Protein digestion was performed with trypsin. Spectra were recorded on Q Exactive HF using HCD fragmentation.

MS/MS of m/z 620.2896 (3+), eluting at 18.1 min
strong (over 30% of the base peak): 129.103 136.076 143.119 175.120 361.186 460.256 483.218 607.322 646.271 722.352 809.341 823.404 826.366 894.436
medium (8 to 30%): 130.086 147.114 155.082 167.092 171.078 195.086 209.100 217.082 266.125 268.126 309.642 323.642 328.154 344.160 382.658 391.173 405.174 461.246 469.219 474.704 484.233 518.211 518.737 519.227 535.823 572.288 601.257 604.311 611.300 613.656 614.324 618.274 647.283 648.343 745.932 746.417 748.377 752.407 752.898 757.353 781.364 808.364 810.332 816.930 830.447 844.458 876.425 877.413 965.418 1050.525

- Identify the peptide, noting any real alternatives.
  HAHGDQYK[+27.9949]ATDFVADR
Estimated confidence: 90%
Next best: none

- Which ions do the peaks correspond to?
  136.076 = imm(Y) | 175.120 = y1 | 209.100 = b2 | 217.082 = internal-TD | 266.125 = internal-AHG | 323.642 = b6(2+) | 328.154 = b3-H2O | 344.160 = y3-NH3 | 361.186 = y3 | 405.174 = b7(2+) | 460.256 = y4 | 474.704 = b8-NH3(2+) | 483.218 = b8(2+) | 518.211 = b5 | 518.737 = b9(2+) | 607.322 = y5 | 618.274 = a6 | 646.271 = b6 | 722.352 = y6 | 757.353 = y13(2+) | 809.341 = b7 | 823.404 = y7 | 876.425 = y8-H2O | 877.413 = y8-NH3 | 894.436 = y8 | 965.418 = b8 | 1050.525 = y9